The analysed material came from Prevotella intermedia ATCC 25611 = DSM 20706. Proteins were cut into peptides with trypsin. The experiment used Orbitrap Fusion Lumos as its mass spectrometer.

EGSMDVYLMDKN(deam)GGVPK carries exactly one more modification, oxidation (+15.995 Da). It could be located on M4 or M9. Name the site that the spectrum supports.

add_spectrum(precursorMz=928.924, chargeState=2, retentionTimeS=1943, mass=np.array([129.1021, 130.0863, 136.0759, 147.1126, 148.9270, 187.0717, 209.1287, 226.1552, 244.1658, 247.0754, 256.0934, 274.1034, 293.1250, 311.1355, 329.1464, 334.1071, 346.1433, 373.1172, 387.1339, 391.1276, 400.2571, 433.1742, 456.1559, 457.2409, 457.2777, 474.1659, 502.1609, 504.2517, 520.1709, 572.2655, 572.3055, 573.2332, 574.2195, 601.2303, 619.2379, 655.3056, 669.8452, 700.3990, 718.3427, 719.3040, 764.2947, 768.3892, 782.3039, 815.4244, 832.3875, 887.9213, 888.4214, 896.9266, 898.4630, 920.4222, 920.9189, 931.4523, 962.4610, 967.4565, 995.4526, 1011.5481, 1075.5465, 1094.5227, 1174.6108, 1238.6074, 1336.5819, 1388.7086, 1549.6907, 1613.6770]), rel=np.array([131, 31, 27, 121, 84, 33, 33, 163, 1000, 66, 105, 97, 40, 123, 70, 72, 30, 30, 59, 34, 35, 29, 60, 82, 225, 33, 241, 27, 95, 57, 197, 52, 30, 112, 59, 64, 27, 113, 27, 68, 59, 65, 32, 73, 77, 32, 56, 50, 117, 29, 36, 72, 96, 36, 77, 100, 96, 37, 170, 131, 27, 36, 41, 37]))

ion(s): y9 at 962.4610, y10 at 1075.5465 and y11 at 1238.6074 | fits: M9 | does not fit: M4. The position is M9, as in EGSMDVYLM(ox)DKN(deam)GGVPK.

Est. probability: 99%
Matched peaks: y1 (147.1126) | y2 (244.1658) | y4 (400.2571) | y5 (457.2777) | y6 (572.3055) | y7 (700.3990) | y8 (815.4244) | y9 (962.4610) | y10 (1075.5465) | y11 (1238.6074) | b2 (187.0717) | b3 (274.1034) | b5 (520.1709) | b6 (619.2379) | b7 (782.3039) | b15 (1613.6770) | y1-H2O (129.1021) | y1-NH3 (130.0863) | y2-H2O (226.1552) | y9-CH4SO (898.4630) | y10-CH4SO (1011.5481) | y11-CH4SO (1174.6108) | y13-CH4SO (1388.7086) | y13-NH3 2+ (718.3427) | b3-H2O (256.0934) | b4-H2O (387.1339) | b5-H2O (502.1609) | b6-H2O (601.2303) | b7-H2O (764.2947) | b15-CH4SO (1549.6907) | precursor-CH4SO 2+ (896.9266) | internal MD (247.0754) | internal N(deam)GGV (329.1464) | internal SMD (334.1071) | internal MDV (346.1433) | internal GSMD (391.1276) | internal SMDV (433.1742) | internal LM(ox)DK (504.2517) | imm. Y (136.0759)